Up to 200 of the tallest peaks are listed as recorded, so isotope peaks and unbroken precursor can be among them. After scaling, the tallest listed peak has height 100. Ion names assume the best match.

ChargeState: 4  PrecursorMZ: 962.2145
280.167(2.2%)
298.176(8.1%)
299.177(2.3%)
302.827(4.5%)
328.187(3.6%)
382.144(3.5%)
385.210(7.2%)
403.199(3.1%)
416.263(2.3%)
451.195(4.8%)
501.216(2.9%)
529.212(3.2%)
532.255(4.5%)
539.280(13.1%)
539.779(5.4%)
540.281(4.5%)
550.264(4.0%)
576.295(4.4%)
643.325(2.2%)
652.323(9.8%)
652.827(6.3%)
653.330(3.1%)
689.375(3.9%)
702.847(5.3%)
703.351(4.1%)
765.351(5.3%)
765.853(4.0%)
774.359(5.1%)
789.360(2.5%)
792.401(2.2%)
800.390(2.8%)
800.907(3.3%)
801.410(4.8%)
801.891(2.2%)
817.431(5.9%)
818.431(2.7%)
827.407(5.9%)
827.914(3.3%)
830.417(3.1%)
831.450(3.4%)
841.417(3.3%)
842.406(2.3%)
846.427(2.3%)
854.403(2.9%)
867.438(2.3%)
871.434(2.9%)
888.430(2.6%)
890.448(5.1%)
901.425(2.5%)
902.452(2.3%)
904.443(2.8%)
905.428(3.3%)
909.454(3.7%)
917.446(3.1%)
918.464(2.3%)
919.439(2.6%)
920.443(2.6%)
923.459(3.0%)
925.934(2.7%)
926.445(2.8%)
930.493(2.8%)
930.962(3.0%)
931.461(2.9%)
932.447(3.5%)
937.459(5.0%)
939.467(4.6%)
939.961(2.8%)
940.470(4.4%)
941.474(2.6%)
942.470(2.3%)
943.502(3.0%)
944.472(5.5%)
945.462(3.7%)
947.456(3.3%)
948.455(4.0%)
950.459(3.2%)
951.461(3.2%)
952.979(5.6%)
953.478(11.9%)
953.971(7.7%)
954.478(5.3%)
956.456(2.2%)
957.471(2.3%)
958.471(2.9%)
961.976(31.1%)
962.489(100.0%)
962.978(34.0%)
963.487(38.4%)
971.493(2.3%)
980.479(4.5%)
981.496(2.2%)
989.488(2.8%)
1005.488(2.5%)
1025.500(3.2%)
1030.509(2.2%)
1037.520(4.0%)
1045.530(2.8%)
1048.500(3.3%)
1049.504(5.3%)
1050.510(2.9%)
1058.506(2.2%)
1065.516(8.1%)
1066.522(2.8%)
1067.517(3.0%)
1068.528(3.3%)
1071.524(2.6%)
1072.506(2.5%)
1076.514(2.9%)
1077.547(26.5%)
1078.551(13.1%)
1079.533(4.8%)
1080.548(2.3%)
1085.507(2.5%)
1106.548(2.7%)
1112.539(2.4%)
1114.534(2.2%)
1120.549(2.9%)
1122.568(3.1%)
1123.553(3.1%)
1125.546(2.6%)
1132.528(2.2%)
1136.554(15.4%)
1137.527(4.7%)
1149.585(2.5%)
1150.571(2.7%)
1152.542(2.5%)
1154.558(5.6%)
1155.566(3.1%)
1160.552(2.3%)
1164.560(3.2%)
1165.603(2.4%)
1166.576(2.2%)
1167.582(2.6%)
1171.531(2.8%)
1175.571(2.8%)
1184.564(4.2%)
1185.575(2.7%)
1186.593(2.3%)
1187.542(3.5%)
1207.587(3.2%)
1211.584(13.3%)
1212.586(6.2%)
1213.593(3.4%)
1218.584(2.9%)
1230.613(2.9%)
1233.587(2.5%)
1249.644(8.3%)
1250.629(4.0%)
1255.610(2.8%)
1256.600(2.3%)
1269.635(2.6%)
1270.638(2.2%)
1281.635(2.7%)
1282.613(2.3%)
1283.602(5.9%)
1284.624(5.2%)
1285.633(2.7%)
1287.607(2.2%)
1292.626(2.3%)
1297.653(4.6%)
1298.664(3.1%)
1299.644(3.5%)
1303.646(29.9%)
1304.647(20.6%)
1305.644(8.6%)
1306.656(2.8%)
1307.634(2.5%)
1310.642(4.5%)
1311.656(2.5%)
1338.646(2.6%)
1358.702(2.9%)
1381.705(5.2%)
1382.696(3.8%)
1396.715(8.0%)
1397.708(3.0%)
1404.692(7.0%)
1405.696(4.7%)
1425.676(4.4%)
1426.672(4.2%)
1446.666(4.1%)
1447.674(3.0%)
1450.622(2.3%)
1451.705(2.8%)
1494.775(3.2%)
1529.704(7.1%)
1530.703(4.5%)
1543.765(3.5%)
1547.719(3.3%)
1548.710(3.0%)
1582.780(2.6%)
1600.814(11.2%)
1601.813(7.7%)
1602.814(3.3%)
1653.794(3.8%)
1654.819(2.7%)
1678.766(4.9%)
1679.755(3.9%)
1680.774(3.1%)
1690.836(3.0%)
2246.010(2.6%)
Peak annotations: 280.167 is internal-PVT-H2O, 298.176 is internal-PVT, 299.177 is internal-PVT isotope, 416.263 is y4, 451.195 is b4-H2O, 539.280 is y9++, 539.779 is y9++ isotope, 540.281 is y9++ 2nd isotope, 550.264 is b5-H2O, 576.295 is y5, 643.325 is y11-H2O++, 652.323 is y11++, 652.827 is y11++ isotope, 653.330 is y11++ 2nd isotope, 689.375 is y6, 702.847 is y12++, 703.351 is y12++ isotope, 792.401 is y14-NH3++, 800.907 is y14++, 801.410 is y14++ isotope, 817.431 is y7, 818.431 is y7 isotope, 925.934 is b17++, 989.488 is y17-H2O++, 1077.547 is y9, 1078.551 is y9 isotope, 1218.584 is b11, 1233.587 is y33+++, 1282.613 is parent+++, 1303.646 is y11, 1304.647 is y11 isotope, 1305.644 is y11 2nd isotope, 1306.656 is y11 3rd isotope, 1404.692 is y12, 1405.696 is y12 isotope, 1582.780 is y14-H2O, 1600.814 is y14, 1601.813 is y14 isotope, 1602.814 is y14 2nd isotope, 2246.010 is b20
Top hit: FSFSVPDGQPRPSDYGIYTMPVTPEPYQLC[Carbamidomethyl]AVAR [tentative]
Observed mass: 3844.829 Da
Likely also present: SM[Oxidation]FFFLAQTEQGDIFK (2+), giving 382.144 is b3, 529.212 is b4, 789.360 is b6, 937.459 is y8, 1065.516 is y9, 1136.554 is y10, 1249.644 is y11, 1396.715 is y12, 1543.765 is y13, 1690.836 is y14

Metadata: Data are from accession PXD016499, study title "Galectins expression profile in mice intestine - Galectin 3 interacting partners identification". Sampled organism(s): Mus musculus. Experimental condition: strain: C57BL/6; material: jejunum enterocytes. The protease here was trypsin. The peptide ions were fragmented by HCD.